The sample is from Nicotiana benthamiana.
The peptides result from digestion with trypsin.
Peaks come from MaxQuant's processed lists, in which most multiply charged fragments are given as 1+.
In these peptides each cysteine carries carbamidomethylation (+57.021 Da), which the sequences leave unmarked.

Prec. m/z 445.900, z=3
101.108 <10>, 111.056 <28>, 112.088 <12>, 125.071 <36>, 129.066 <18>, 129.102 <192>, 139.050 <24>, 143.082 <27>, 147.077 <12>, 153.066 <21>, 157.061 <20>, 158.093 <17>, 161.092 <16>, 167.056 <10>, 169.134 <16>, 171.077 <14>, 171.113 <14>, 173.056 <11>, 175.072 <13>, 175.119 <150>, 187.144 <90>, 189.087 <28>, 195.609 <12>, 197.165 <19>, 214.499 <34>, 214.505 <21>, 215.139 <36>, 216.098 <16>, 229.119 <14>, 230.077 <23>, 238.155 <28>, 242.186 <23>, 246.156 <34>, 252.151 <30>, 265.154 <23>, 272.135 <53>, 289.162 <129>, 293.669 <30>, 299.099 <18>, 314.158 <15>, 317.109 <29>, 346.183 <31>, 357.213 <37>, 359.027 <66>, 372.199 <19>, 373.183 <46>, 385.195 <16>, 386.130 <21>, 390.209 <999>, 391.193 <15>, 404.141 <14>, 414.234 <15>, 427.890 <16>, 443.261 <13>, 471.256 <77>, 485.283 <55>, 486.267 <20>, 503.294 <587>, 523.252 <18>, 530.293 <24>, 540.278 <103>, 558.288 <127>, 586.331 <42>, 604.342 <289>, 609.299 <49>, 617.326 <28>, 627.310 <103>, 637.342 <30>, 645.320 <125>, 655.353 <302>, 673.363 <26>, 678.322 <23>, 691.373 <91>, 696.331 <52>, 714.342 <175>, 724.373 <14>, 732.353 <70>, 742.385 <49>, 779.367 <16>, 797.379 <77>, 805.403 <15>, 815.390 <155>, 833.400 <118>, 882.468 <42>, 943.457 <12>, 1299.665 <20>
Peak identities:
101.108 a1
112.088 Imm-R-NH3
147.077 SS-CO internal
157.061 SS-H2O internal
158.093 y1-NH3
161.092 ST-CO internal
171.077 ST-H2O internal
173.056 DG internal
175.072 SS internal
175.119 y1
187.144 TL-CO internal
189.087 ST internal
195.609 y3^2
215.139 TL internal
216.098 TN internal
229.119 LD internal
230.077 DGG internal
242.186 b2
252.151 y4^2
272.135 y2-NH3
289.162 y2
293.669 y5-H2O^2
314.158 b7-H2O^2
317.109 DGGS internal
357.213 b3
372.199 y3-H2O
373.183 y3-NH3
390.209 y3
414.234 b4
443.261 a5
471.256 b5
485.283 y4-H2O
486.267 y4-NH3
503.294 y4
530.293 a6
540.278 b6-H2O
558.288 b6
586.331 y5-H2O
604.342 y5
617.326 a7
627.310 b7-H2O
645.320 b7
673.363 y6-H2O
691.373 y6
714.342 b8-H2O
732.353 b8
805.403 a9
815.390 b9-H2O
833.400 b9
Interpretation: KLDGGSSSTLTNR 0.99
Mods: none | Chemical formula: C53H94N18O22 | Bonds covered: 11 of 12 | Protein: Peptide-N4-(N-acetyl-beta- glucosaminyl)asparagine amidase A-like (LOC104220039, A0A1U7W3D8) | Residues: 501-513 | Precursor neutral mass: 1334.678 Da